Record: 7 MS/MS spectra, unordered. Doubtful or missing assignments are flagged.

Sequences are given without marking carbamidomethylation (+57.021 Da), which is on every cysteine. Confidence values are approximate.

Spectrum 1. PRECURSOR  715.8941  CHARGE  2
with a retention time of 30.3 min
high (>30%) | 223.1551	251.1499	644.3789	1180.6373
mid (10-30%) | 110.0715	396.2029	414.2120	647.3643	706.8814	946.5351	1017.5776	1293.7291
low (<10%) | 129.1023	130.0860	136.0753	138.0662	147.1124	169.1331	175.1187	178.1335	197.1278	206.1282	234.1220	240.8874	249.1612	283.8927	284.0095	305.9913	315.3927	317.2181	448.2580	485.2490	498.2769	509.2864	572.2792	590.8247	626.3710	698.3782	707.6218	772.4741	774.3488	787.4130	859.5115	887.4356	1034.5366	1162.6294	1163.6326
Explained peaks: 147.1124 y1 +K; 317.2181 y3 +GL; 448.2580 y4 +M; 644.3789 y6 +PV; 772.4741 y7 +K; 859.5115 y8 +S; 946.5351 y9 +S; 1017.5776 y10 +A; 509.2864 y10++; 1180.6373 y11 +Y; 590.8247 y11++; 1293.7291 y12 +L; 647.3643 y12++; 251.1499 b2 +HL; 414.2120 b3 +Y; 485.2490 b4 +A; 572.2792 b5 +S; 787.4130 b7 +SK; 129.1023 y1-H2O; 130.0860 y1-NH3; 1162.6294 y11-H2O; 396.2029 b3-H2O; 223.1551 a2; 706.8814 precursor-H2O++; 169.1331 int. PV-CO; 197.1278 int. PV; 498.2769 int. PVMGL; 110.0715 immonium H; 136.0753 immonium Y; 1163.6326 y11-H2O M+1
Proposed peptide: HLYASSKPVMGLK
How sure: 0.99
Competing matches: none found
Monoisotopic mass: 1429.7752 Da | Protein match: Protein FAM83A (FAM83A, Q86UY5) | Neutral mass: 1429.774 Da | Order taken from the database: P8-V9, G11-L12

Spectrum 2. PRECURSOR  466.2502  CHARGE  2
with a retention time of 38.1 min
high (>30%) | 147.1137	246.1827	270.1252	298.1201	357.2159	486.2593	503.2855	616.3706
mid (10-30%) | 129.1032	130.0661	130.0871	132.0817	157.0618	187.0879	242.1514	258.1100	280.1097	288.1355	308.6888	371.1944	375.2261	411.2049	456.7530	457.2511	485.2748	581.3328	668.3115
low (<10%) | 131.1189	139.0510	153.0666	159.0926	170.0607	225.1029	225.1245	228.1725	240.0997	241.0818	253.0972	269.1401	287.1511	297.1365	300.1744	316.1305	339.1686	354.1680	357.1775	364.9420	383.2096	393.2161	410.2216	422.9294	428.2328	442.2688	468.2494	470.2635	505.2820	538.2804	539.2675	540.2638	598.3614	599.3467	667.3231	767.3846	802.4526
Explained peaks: 147.1137 y1 +K; 246.1827 y2 +V; 375.2261 y3 +E; 503.2855 y4 +Q; 616.3706 y5 +L; 308.6888 y5++; 802.4526 y6 +W; 316.1305 b2 +Q(deam)W; 129.1032 y1-H2O; 130.0871 y1-NH3; 228.1725 y2-H2O; 357.2159 y3-H2O; 485.2748 y4-H2O; 486.2593 y4-NH3; 598.3614 y5-H2O; 599.3467 y5-NH3; 300.1744 y5-NH3++; 393.2161 y6-NH3++; 298.1201 b2-H2O; 411.2049 b3-H2O; 539.2675 b4-H2O; 668.3115 b5-H2O; 767.3846 b6-H2O; 288.1355 a2; 240.0997 int. QE-H2O; 242.1514 int. LQ; 258.1100 int. QE; 339.1686 int. QEV-H2O; 357.1775 int. QEV; 371.1944 int. LQE; 428.2328 int. WLQ; 470.2635 int. LQEV; 159.0926 immonium W
Proposed peptide: Q(deam)WLQEVK
How sure: 0.80
Competing matches: QWLQEVK at M+1, probability 0.20
A deamidated peptide is hard to tell from a heavier isotope of the unmodified one.
Protein match: Aspartate aminotransferase, mitochondrial (GOT2, P00505) | Neutral mass: 930.486 Da

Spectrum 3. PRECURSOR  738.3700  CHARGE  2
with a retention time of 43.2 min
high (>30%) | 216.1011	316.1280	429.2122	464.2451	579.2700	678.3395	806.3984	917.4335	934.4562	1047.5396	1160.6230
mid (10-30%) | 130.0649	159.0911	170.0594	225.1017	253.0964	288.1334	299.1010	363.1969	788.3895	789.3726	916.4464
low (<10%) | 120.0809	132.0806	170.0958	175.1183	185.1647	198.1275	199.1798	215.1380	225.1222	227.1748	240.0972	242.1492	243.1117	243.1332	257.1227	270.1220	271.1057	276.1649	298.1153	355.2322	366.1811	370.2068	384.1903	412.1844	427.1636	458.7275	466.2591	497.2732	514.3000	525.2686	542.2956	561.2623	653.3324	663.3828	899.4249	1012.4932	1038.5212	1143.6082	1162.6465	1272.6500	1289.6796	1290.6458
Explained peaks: 175.1183 y1 +R; 276.1649 y2 +T; 363.1969 y3 +S; 464.2451 y4 +T; 579.2700 y5 +D; 678.3395 y6 +V; 806.3984 y7 +Q; 934.4562 y8 +Q; 1047.5396 y9 +L; 1160.6230 y10 +L; 316.1280 b2 +WE; 429.2122 b3 +L; 542.2956 b4 +L; 561.2623 y5-H2O; 788.3895 y7-H2O; 789.3726 y7-NH3; 916.4464 y8-H2O; 917.4335 y8-NH3; 458.7275 y8-H2O++; 1272.6500 y11-NH3; 298.1153 b2-H2O; 653.3324 b5-NH3; 288.1334 a2; 514.3000 a4; 199.1798 int. LL-CO; 215.1380 int. EL-CO; 225.1222 int. EL-H2O; 227.1748 int. LL; 242.1492 int. LQ; 243.1332 int. EL; 257.1227 int. QQ; 355.2322 int. LLQ; 370.2068 int. LQQ; 159.0911 immonium W
Proposed peptide: WELLQQVDTSTR
How sure: 0.90
Competing matches: none found
Monoisotopic mass: 1474.7416 Da | Neutral mass: 1474.725 Da | Order taken from the database: W1-E2

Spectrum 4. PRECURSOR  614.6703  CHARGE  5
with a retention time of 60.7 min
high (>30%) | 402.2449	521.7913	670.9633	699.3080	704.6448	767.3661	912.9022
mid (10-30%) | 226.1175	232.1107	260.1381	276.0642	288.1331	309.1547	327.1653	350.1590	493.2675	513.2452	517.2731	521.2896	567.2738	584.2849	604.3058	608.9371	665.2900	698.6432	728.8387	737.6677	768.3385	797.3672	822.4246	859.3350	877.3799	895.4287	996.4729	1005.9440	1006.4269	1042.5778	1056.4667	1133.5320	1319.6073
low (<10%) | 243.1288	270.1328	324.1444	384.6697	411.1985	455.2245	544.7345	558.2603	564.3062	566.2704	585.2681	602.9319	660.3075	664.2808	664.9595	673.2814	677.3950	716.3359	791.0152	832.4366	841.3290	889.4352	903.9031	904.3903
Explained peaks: 402.2449 y3 +NIR; 517.2731 y4 +N(deam); 604.3058 y5 +S; 767.3661 y6 +Y; 895.4287 y7 +Q; 996.4729 y8 +T; 1133.5320 y9 +H; 567.2738 y9++; 1319.6073 y10 +W; 660.3075 y10++; 728.8387 y11++ +H; 797.3672 y12++ +H; 877.3799 y13++ +C; 912.9022 y14++ +A; 608.9371 y14+++; 1005.9440 y15++ +W; 670.9633 y15+++; 1056.4667 y16++ +T; 704.6448 y16+++; 737.6677 y17+++ +V; 791.0152 y18+++ +C; 226.1175 b2 +PQ; 327.1653 b3 +T; 513.2452 b4 +W; 584.2849 b5 +A; 699.3080 b6 +D; 859.3350 b7 +C; 558.2603 y9-H2O++; 903.9031 y14-H2O++; 904.3903 y14-NH3++; 309.1547 b3-H2O; 566.2704 b5-H2O; 841.3290 b7-H2O; 260.1381 int. TW-CO; 276.0642 int. DC; 288.1331 int. TW; 324.1444 int. HW
Proposed peptide: PQTWADCVTWACHHWHTQYSN(deam)NIR
How sure: 0.98
Competing matches: none found
Monoisotopic mass: 3068.3195 Da | Protein match: Ubiquitin-like modifier-activating enzyme 1 (UBA1, P22314) | Neutral mass: 3068.315 Da | Order taken from the database: P1-Q2, N22-R24

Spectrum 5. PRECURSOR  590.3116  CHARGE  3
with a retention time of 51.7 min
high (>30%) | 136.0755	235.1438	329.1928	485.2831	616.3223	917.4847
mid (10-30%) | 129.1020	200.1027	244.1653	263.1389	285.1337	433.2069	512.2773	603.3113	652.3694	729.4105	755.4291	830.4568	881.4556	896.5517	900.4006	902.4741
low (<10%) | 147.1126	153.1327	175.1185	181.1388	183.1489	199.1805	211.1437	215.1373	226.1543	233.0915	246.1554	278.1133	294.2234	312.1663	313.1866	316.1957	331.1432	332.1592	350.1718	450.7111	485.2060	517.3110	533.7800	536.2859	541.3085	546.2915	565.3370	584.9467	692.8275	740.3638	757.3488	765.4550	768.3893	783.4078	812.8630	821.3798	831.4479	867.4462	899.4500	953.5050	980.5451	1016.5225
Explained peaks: 175.1185 y1 +R; 329.1928 y3 +PG; 485.2831 y5 +GV; 616.3223 y6 +M; 729.4105 y7 +L; 830.4568 y8 +T; 917.4847 y9 +S; 312.1663 y3-NH3; 215.1373 int. TL; 235.1438 int. YV-CO; 263.1389 int. YV; 332.1592 int. YVS-H2O; 350.1718 int. YVS; 136.0755 immonium Y
Proposed peptide: (carb)-M(ox)SIKAYVSTLMGVPGR
How sure: 0.90
Competing matches: none found
Monoisotopic mass: 1767.9012 Da | Protein match: Eukaryotic translation initiation factor 3 subunit F (EIF3F, O00303) | Neutral mass: 1767.913 Da | Order taken from the database: M1-V7, G12-V13, P14-G15

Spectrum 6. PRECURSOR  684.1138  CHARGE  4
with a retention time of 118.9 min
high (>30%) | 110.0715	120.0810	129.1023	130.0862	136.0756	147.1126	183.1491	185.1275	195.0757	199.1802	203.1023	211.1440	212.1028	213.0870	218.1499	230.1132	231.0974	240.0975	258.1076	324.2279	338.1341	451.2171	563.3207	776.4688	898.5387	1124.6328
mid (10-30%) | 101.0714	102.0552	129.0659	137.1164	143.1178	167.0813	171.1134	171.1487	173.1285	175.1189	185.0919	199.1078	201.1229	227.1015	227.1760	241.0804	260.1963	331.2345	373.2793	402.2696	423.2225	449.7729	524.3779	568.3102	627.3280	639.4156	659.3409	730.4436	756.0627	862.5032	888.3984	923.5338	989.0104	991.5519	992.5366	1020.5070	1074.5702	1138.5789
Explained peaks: 147.1126 y1 +K; 218.1499 y2 +A; 331.2345 y3 +L; 402.2696 y4 +A; 730.4436 y8; 898.5387 y10 +PA; 449.7729 y10++; 1124.6328 y12 +PE; 1020.5070 y21++; 756.0627 y23+++ +LI; 258.1076 b2 +QE; 129.1023 y1-H2O; 130.0862 y1-NH3; 201.1229 y2-NH3; 240.0975 b2-H2O; 241.0804 b2-NH3; 338.1341 b3-NH3; 451.2171 b4-NH3; 563.3207 b5-H2O; 101.0714 a1; 230.1132 a2; 324.2279 int. PLL; 102.0552 immonium E; 110.0715 immonium H
Proposed peptide: QEPLLIGSTKSNM(ox)GHPEPASGLAALAK
How sure: 0.90
Competing matches: none found
Monoisotopic mass: 2732.4167 Da | Protein match: Fatty acid synthase (FASN, P49327) | Neutral mass: 2732.426 Da | Order taken from the database: Q1-E2, P3-L4, G7-H15, P16-E17, P18-A19, S20-A23

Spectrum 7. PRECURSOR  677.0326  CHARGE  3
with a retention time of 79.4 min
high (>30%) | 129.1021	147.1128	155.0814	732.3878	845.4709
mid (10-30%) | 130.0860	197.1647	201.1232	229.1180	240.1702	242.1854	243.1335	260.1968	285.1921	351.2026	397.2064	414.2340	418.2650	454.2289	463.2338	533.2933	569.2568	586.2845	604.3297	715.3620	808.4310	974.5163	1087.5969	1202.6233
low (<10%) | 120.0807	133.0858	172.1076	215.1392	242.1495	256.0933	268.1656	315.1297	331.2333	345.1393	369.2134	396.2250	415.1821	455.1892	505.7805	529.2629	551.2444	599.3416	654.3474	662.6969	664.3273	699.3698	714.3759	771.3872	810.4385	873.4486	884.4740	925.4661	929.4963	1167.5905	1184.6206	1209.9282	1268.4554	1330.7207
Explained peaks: 147.1128 y1 +K; 260.1968 y2 +I; 331.2333 y3 +A; 418.2650 y4 +S; 533.2933 y5 +D; 604.3297 y6 +A; 732.3878 y7 +Q; 845.4709 y8 +L; 974.5163 y9 +E; 1087.5969 y10 +L; 1202.6233 y11 +D; 1330.7207 y12 +K; 808.4310 y15++ +GDL; 929.4963 y17++ +LE; 172.1076 b1 +(carb)-K; 285.1921 b2 +L; 414.2340 b3 +E; 586.2845 b5 +GD; 699.3698 b6 +L; 1184.6206 b10; 129.1021 y1-H2O; 130.0860 y1-NH3; 242.1854 y2-H2O; 201.1232 y4-NH3++; 714.3759 y7-H2O; 715.3620 y7-NH3; 268.1656 b2-NH3; 396.2250 b3-H2O; 397.2064 b3-NH3; 454.2289 b4-NH3; 569.2568 b5-NH3; 810.4385 b7-NH3; 925.4661 b8-NH3; 463.2338 b8-NH3++; 1167.5905 b10-NH3; 215.1392 int. LE-CO; 229.1180 int. DL; 242.1495 int. LQ; 243.1335 int. LE; 315.1297 int. QAD; 345.1393 int. ADSA; 415.1821 int. LEGD
Proposed peptide: (carb)-KLEGDLKDLELQADSAIK
How sure: 0.99
Competing matches: none found
Monoisotopic mass: 2028.0739 Da | Protein match: Myosin-11 (MYH11, P35749) | Neutral mass: 2028.076 Da | Order taken from the database: G4-D5

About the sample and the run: The sample material stems from Homo sapiens. Proteins were cut into peptides with trypsin. Tandem mass spectra were obtained by HCD.